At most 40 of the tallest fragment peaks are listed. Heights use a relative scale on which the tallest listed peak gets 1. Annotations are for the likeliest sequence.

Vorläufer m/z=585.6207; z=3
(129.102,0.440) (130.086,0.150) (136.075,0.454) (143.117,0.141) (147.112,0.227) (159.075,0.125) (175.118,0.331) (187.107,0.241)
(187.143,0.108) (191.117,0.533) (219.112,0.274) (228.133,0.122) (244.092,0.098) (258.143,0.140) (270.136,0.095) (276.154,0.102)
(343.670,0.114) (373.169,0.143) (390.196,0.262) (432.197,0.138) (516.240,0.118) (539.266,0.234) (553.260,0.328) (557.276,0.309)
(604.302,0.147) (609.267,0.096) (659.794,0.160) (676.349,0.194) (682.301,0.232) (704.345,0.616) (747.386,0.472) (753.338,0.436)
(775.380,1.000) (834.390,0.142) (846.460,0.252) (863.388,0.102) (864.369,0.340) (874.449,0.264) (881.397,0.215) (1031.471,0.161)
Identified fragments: y1 147.112; y2 276.154; y3 390.196; y4 553.260; y5 682.301; y6 753.338; y7 881.397; b5 557.276; b6 704.345; b7 775.380; b8 874.449; y1-H2O 129.102; y1-NH3 130.086; y2-H2O 258.143; y3-NH3 373.169; y7-H2O 863.388; y7-NH3 864.369; y7-H2O++ 432.197; b5-H2O 539.266; b5-H2O++ 270.136; b6-H2O++ 343.670; a6 676.349; a7 747.386; a8 846.460; GT internal 159.075; FA-CO internal 191.117; FA internal 219.112; VQ internal 228.133; NE internal 244.092; imm(Y) 136.075
Match: RNQGTFAVQAEYNEK
Est. probability: 99%
Modified residues: none
Molecular formula: C75H115N23O26
Calculated mass: 1753.8384 Da
Intensity explained: 84%
Backbone bonds with an ion: 10 of 14
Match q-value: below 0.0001
Observed mass: 1753.840 Da
Order not shown by the fragments: R1-T5

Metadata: This sample is of Phaeodactylum tricornutum origin. Experimental condition: material: cells. enzyme=trypsin. Instrument = Q Exactive Plus.